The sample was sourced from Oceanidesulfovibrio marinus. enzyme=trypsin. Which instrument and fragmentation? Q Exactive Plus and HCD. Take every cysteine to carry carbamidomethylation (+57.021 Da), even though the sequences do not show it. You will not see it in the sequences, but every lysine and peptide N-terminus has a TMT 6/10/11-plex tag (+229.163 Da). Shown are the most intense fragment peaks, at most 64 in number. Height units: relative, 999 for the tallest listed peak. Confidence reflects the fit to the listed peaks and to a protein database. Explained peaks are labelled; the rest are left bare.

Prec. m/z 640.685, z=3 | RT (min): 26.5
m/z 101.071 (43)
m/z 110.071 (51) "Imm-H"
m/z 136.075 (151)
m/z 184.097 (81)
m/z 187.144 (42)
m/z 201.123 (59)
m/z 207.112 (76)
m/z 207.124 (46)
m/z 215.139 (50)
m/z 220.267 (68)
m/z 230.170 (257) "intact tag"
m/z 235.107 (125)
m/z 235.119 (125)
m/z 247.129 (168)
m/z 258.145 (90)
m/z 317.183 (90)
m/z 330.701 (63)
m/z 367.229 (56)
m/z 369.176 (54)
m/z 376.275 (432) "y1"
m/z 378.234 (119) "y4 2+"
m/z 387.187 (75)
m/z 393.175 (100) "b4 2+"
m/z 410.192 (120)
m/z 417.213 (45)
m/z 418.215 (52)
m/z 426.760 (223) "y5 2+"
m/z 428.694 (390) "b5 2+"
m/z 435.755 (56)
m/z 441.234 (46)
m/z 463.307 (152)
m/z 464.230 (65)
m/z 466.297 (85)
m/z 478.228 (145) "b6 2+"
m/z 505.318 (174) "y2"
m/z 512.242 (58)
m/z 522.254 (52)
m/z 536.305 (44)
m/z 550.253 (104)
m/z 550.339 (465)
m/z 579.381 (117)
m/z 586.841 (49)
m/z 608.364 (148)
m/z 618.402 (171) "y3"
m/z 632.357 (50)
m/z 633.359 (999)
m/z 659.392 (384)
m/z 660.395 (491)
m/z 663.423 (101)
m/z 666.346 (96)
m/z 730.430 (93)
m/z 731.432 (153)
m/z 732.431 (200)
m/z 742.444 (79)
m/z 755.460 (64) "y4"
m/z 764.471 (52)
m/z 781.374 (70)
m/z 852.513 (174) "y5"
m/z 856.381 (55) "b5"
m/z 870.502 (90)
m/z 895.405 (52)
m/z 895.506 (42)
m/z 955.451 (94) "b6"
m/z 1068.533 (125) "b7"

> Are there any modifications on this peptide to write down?
Nope.

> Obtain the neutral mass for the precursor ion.
It is 1919.033 Da, since (m/z − 1.00728) × 3 gives that value.

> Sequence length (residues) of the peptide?
12 residues in total.

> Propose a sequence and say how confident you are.
CHEEAVLPHLEK
Estimated probability: 98%
Other candidates: none found

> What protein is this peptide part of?
HEAT repeat domain-containing protein (DQK91_12870, A0A6P1ZFV3), residues 541 to 552.

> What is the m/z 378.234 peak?
What appears at m/z 378.234 is y4 2+, namely the last 4 residues (HLEK), charge 2+.

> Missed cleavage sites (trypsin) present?
Zero missed sites.

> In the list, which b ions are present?
b4, b5, b6 and b7.